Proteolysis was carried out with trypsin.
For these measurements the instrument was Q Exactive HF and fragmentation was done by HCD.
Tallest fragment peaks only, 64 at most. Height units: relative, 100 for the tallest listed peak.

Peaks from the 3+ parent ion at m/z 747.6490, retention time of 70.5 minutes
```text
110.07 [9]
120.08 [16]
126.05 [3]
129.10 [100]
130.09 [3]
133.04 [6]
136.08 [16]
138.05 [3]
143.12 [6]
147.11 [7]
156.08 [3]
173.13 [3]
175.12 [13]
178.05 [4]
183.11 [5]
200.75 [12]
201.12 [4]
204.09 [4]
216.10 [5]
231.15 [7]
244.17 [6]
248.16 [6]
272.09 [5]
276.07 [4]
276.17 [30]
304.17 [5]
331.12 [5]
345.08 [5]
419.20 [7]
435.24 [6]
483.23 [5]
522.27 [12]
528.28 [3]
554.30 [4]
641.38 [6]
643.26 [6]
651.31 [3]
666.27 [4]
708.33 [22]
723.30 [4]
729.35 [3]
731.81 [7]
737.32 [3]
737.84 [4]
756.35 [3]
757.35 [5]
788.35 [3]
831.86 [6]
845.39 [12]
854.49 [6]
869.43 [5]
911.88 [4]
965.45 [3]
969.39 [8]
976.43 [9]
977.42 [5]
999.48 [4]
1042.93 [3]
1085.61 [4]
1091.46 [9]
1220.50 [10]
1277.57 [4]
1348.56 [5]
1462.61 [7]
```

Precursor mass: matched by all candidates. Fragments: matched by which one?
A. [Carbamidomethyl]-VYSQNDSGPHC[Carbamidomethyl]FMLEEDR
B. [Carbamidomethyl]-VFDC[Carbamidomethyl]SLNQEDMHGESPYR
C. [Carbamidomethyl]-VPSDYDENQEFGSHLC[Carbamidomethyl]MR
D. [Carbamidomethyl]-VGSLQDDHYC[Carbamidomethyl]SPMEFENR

Answer: B ([Carbamidomethyl]-VFDC[Carbamidomethyl]SLNQEDMHGESPYR). Matched b and y ion counts: 4 for A, 19 for B, 2 for C and 2 for D.

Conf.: strong
Peaks accounted for:
y(1) 175.12
y(3) 435.24
y(4) 522.27
y(5) 651.31
y(6) 708.33
y(7) 845.39
y(8) 976.43
y(9) 1091.46
y(10) 1220.50
y(11) 1348.56
y(12) 1462.61
y(12)(2+) 731.81
y(13)(2+) 788.35
y(14)(2+) 831.86
y(15)(2+) 911.88
y(16)(2+) 969.39
y(17)(2+) 1042.93
b(2) 304.17
b(3) 419.20
y(11)-17(2+) 666.27
y(12)-17(2+) 723.30
a(1) 129.10
a(2) 276.17
SL-28 internal 173.13
SL-18 internal 183.11
SL internal 201.12
DC[Carbamidomethyl] internal 276.07
imm H 110.07
imm F 120.08
imm C(cam) 133.04
imm Y 136.08